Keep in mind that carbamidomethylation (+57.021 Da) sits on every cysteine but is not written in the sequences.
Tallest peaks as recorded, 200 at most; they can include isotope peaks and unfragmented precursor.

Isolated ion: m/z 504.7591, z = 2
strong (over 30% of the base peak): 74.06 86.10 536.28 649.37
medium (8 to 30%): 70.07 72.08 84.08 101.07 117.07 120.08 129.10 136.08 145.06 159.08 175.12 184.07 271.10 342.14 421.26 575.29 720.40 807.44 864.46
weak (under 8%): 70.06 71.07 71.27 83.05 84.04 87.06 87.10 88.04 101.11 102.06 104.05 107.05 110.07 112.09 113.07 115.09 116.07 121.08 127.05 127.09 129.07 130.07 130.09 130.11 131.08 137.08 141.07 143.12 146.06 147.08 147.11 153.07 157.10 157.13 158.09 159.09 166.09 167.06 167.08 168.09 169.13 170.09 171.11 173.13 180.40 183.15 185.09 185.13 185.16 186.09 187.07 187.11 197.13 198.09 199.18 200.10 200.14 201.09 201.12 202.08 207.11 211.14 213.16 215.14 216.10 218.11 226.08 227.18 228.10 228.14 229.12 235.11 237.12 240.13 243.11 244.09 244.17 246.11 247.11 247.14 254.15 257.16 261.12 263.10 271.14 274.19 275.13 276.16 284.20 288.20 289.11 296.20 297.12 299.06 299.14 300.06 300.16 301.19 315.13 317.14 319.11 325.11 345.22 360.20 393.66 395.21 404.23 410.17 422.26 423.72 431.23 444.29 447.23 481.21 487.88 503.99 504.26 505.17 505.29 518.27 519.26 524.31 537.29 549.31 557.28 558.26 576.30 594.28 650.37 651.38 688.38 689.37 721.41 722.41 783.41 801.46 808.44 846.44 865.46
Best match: [Carbamyl]-TGSALDFVR [0.99]
Calculated monoisotopic mass: 1007.5036 Da
Precursor error: +0.0 ppm
Protein: Collagen alpha-3(VI) chain (COL6A3, P12111)
Position in protein: 525-533
Observed mass: 1007.504 Da
Stretches of unproven order: none
Ion assignments: y1 (175.12) | y2 (274.19) | y3 (421.26) | y4 (536.28) | y5 (649.37) | y6 (720.40) | y7 (807.44) | y8 (864.46) | b1 (145.06) | b2 (202.08) | b3 (289.11) | y1-NH3 (158.09) | y2-NH3 (257.16) | y4-H2O (518.27) | y4-NH3 (519.26) | y7-H2O^2 (395.21) | y8-H2O (846.44) | y8-H2O^2 (423.72) | b2-H2O (184.07) | b3-H2O (271.10) | b4-H2O (342.14) | a1 (117.07) | a3 (261.12) | internal SA-CO (131.08) | internal SA-H2O (141.07) | internal AL-CO (157.13) | internal SA (159.08) | internal AL (185.13) | internal GSA-H2O (198.09) | internal LD-CO (201.12) | internal GSA (216.10) | internal LD (229.12) | internal DF-CO (235.11) | internal FV (247.14) | internal DF (263.10) | internal ALDF (447.23) | immonium V (72.08) | immonium T (74.06) | immonium L/I (86.10) | immonium D (88.04) | immonium R-NH3 (112.09) | immonium F (120.08) | immonium L/I 13C (87.10) | immonium F 13C (121.08) | b1 13C (146.06) | y3 13C (422.26) | y4 13C (537.29) | y5 13C (650.37) | y6 13C (721.41) | y6 13C2 (722.41) | y7 13C (808.44) | y8 13C (865.46)

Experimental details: Taxonomy: Homo sapiens. Sample details: material: saphenous vein tissue; clinical group: normal saphenous vein; extract: 4 M guanidine hydrochloride extract. Peptide fragmentation: HCD.